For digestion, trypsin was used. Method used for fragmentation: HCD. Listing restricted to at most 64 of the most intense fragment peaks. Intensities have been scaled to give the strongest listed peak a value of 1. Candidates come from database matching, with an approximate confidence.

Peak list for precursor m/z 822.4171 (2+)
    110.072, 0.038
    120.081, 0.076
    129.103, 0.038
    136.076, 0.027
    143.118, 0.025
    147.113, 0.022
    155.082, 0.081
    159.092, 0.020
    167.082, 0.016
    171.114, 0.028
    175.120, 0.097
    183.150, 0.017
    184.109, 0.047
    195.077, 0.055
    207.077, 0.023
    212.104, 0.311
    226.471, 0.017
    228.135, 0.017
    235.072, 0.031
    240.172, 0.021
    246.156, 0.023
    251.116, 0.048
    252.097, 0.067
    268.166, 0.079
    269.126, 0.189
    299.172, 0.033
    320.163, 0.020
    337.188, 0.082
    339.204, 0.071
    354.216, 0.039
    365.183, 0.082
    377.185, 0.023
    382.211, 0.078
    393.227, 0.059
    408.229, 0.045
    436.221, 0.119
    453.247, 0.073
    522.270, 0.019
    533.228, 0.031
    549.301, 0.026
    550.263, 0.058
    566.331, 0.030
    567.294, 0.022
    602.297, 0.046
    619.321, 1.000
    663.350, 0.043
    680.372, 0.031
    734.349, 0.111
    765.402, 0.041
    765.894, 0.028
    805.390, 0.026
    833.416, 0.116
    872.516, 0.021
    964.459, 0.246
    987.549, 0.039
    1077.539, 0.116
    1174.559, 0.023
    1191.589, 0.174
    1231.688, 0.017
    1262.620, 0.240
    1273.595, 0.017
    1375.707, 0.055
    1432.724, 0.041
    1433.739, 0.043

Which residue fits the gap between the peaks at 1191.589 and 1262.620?
The two peaks differ by 71.031; this matches alanine (A), residue mass 71.037.

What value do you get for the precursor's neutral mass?
From (m/z − 1.00728) × 2 we get 1642.820 Da.

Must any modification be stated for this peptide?
No, none.

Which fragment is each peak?
175.120: y1, 246.156: y2, 393.227: y3, 522.270: y4, 619.321: y5, 734.349: y6, 833.416: y7, 964.459: y8, 1077.539: y9, 1191.589: y10, 1262.620: y11, 1375.707: y12, 1432.724: y13, 765.402: y14 2+, 212.104: b2, 269.126: b3, 382.211: b4, 453.247: b5, 567.294: b6, 680.372: b7, 602.297: y5-NH3, 1174.559: y10-NH3, 195.077: b2-NH3, 251.116: b3-H2O, 252.097: b3-NH3, 365.183: b4-NH3, 436.221: b5-NH3, 550.263: b6-NH3, 663.350: b7-NH3, 184.109: a2, 354.216: a4, 143.118: int. GL-CO, 155.082: int. PG, 171.114: int. GL, 228.135: int. NL, 268.166: int. PGL, 299.172: int. LAN, 339.204: int. PGLA, 566.331: int. PGLANL, 120.081: imm. F, 1433.739: y13 isotope

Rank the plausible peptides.
NPGLANLMVDPEFAR
Chance of being right: 99%

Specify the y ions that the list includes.
y1, y2, y3, y4, y5, y6, y7, y8, y9, y10, y11, y12, y13 and y14.

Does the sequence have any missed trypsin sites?
Zero missed sites.